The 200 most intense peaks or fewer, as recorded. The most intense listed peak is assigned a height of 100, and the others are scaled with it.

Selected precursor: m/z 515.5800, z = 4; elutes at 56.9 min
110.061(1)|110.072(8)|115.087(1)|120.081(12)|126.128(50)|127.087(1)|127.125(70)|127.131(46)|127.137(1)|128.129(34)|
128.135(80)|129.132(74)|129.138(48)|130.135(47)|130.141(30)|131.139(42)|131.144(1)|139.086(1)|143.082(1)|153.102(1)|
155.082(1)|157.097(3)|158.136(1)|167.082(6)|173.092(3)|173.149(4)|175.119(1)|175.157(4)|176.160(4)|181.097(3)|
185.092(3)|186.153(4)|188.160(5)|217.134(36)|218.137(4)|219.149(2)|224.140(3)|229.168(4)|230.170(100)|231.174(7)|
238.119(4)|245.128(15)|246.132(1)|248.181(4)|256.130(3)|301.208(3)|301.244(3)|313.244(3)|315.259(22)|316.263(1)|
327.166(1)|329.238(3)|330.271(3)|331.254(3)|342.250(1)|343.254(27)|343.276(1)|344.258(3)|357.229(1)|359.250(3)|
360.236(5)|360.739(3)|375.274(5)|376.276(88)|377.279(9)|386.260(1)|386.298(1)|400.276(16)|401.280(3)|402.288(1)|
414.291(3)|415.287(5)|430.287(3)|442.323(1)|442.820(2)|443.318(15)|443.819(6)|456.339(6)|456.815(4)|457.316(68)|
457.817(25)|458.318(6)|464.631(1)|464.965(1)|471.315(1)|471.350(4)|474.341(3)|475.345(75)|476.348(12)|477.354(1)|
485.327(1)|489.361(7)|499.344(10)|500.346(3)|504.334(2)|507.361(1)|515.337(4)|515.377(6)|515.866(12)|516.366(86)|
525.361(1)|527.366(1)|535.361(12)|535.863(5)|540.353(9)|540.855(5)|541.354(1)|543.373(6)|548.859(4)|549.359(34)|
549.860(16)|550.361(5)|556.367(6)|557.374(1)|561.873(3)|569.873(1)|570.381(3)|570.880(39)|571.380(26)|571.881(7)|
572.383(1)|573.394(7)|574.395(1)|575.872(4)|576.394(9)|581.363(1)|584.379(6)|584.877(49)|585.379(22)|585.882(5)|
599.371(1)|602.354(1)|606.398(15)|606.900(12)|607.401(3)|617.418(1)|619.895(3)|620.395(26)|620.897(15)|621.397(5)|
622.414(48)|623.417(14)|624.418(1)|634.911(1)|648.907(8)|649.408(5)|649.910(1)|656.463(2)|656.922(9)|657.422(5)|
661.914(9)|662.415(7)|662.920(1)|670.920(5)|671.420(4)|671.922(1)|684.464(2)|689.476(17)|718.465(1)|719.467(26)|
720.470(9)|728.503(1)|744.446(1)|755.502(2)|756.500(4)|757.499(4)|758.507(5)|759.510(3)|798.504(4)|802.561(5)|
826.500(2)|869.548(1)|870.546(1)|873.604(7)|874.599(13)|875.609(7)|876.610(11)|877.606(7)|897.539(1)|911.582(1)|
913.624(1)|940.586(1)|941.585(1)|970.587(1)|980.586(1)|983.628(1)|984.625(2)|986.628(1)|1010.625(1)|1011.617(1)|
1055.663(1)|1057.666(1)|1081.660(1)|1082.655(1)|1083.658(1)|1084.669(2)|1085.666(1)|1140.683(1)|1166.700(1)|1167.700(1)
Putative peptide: (tmt)-IGVGK(tmt)PSAATPFVK(tmt)
Reliability: confident
Alternative assignments: -
Modified residues: a TMT 6/10/11-plex tag on the N-terminus, a TMT 6/10/11-plex tag on K5 and a TMT 6/10/11-plex tag on K14 | Precursor mass error: +4.8 ppm | Share of listed intensity explained: 73% | Bond coverage: 12 of 13 | Protein: Titin (Ttn, A2ASS6) | Location: 15060-15073 | Protein's organism: Mus musculus | Observed mass: 2058.291 Da | Residues the ladder does not order: P6-S7
Ion assignments:
tag ion: 230.170
y1: 376.276
tag reporter: 128.135
y2: 475.345
tag reporter: 129.132
tag reporter: 127.125
b5 2+: 457.316
tag reporter: 126.128
b8 2+: 584.877
tag reporter: 129.138
y3: 622.414
tag reporter: 130.135
tag reporter: 127.131
tag reporter: 131.139
int. PF-CO: 217.134
tag reporter: 128.129
b7 2+: 549.359
tag reporter: 130.141
b1: 343.254
b9 2+: 620.395
int. GVGK(tmt): 571.380
y4: 719.467
b5 2+ isotope: 457.817
a1: 315.259
b8 2+ isotope: 585.379
b7 2+ isotope: 549.860
b2: 400.276
int. PF: 245.128
b9 2+ isotope: 620.897
y3 isotope: 623.417
y2 isotope: 476.348
immonium F: 120.081
b3: 499.344
y1 isotope: 377.279
b7-H2O 2+: 540.353
b10-H2O 2+: 661.914
y4 isotope: 720.470
tag ion isotope: 231.174
b10-H2O 2+ isotope: 662.415
int. PS-H2O: 167.082
b5 2+ 2nd isotope: 458.318
b4: 556.367
b7-H2O 2+ isotope: 540.855
b10 2+: 670.920
b9 2+ 2nd isotope: 621.397
b7 2+ 2nd isotope: 550.361
b8 2+ 2nd isotope: 585.882
y4 2+: 360.236
int. GK(tmt): 415.287
int. PF-CO isotope: 218.137
int. PSA-H2O: 238.119
a3: 471.350
b10 2+ isotope: 671.420
b8-H2O 2+: 575.872
b2 isotope: 401.280
int. PSA: 256.130
b1 isotope: 344.258
y1-NH3: 359.250
int. GV: 157.097
int. PS: 185.092
b3 isotope: 500.346
y4 2+ isotope: 360.739
int. AT: 173.092
tag reporter: 127.137
tag reporter: 131.144
b7-H2O 2+ 2nd isotope: 541.354
int. GVGK(tmt) isotope: 572.383
int. AT-H2O: 155.082
a1 isotope: 316.263
b10-H2O 2+ 2nd isotope: 662.920
int. PF isotope: 246.132
y2 2nd isotope: 477.354
int. AA-CO: 115.087
b5: 913.624
int. GK(tmt)PS: 599.371
b4 isotope: 557.374
y3 2nd isotope: 624.418
b10 2+ 2nd isotope: 671.922
int. PSAA: 327.166
int. AA: 143.082

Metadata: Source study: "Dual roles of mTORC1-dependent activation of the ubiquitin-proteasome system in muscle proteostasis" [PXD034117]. Material from Mus musculus was analysed. The sample: material: skeletal muscle. Digestion enzyme: trypsin. Instrument for these spectra: Q Exactive HF.